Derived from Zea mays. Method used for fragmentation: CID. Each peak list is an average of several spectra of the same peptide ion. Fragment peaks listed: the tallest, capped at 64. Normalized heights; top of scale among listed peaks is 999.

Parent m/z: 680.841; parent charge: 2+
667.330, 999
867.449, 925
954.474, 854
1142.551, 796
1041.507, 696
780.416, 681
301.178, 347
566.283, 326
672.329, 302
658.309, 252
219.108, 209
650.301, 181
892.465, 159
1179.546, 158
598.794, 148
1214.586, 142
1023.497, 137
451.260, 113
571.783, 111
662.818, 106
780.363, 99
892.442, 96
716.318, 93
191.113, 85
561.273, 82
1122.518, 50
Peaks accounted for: 451.26: y3, 566.28: y4, 667.33: y5, 780.42: y6, 867.45: y7, 954.47: y8, 1041.51: y9, 1142.55: y10, 571.78: y10²⁺, 219.11: b2, 650.30: y5-NH3, 1023.50: y9-H2O, 598.79: y11-NH3²⁺, 191.11: a2, 672.33: prec-NH3²⁺
Matches:
1. FATSSSITDYLR (almost certain)
Elemental formula: C60H93N15O21 | Matched intensity: 81% | Bond coverage: 8 of 11